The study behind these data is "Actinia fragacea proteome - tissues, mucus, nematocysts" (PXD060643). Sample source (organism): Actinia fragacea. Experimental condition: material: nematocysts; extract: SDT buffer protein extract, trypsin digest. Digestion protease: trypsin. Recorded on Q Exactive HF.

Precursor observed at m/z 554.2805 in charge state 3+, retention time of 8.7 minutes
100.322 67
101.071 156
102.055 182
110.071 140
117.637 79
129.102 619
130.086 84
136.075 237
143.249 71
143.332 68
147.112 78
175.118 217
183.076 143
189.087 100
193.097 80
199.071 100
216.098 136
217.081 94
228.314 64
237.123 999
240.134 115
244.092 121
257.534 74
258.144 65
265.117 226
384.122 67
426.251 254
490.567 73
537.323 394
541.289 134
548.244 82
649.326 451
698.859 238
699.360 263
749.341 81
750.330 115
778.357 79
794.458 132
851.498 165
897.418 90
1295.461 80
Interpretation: TYVSESAEEKPHKR (highly likely, 90%)
Modified residues: none | Theoretical neutral mass: 1659.8216 Da | Bonds covered: 6 of 13 | From protein: Beta-arrestin-1-like isoform X1 (LOC116300307, A0A6P8IEZ3) | Measured neutral mass: 1659.820 Da | Order not fixed by the main ion series: T1-Y2, S4-E5, S6-E8, E9-K10, P11-K13
Ion assignments: 102.055 (imm(E)) | 110.071 (imm(H)) | 136.075 (imm(Y)) | 175.118 (y1) | 189.087 (SE-28 internal) | 199.071 (SE-18 internal) | 217.081 (SE internal) | 237.123 (a2) | 240.134 (EK-18 internal) | 258.144 (EK internal) | 265.117 (b2) | 537.323 (y4) | 541.289 (y9^2) | 649.326 (y11^2) | 698.859 (y12^2) | 699.360 (y12^2+i) | 794.458 (y6)